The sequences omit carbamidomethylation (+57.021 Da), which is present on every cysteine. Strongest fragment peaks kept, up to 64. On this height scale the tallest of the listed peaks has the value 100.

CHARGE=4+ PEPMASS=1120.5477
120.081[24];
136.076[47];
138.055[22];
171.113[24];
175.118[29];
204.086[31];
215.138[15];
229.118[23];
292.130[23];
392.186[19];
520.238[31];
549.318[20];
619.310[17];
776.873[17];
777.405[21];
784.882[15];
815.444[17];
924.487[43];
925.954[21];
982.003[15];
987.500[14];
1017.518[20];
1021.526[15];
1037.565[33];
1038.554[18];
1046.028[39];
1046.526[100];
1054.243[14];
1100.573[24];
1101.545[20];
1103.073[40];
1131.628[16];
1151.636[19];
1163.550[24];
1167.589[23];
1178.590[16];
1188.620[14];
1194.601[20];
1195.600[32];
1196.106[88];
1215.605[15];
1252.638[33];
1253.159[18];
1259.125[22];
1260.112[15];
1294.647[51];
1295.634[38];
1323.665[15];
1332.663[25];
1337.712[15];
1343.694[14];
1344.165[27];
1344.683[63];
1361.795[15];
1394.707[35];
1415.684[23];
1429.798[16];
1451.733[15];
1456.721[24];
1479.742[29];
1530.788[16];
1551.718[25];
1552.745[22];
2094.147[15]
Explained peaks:
y1 175.118
y7 815.444
y10 1100.573
y18++ 982.003
y19++ 1017.518
y20++ 1046.028
y23++ 1195.600
b2 229.118
b3 392.186
b4 520.238
b5 619.310
b10 1163.550
y25-NH3++ 1323.665
b13-NH3 1551.718
imm. F 120.081
imm. Y 136.076
y23++ isotope 1196.106
First choice: DLYQVSNTELYEIFTCLGELGAIAQVHAENGDIIAQEQAR
Confidence: high, 90%
Mods: only the fixed ones
Elemental formula: C195H304N52O67S
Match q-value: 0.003
Protein: Dihydropyrimidinase-related protein 3 (Dpysl3, Q62188)
Position in protein: 172-211

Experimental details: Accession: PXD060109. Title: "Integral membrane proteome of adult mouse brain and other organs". Taxonomy: Mus musculus. Experimental condition: genotype: wild type; material: bladder; extract: integral membrane fraction (carbonate-extracted); time: adult. Enzymatic digestion was performed using trypsin.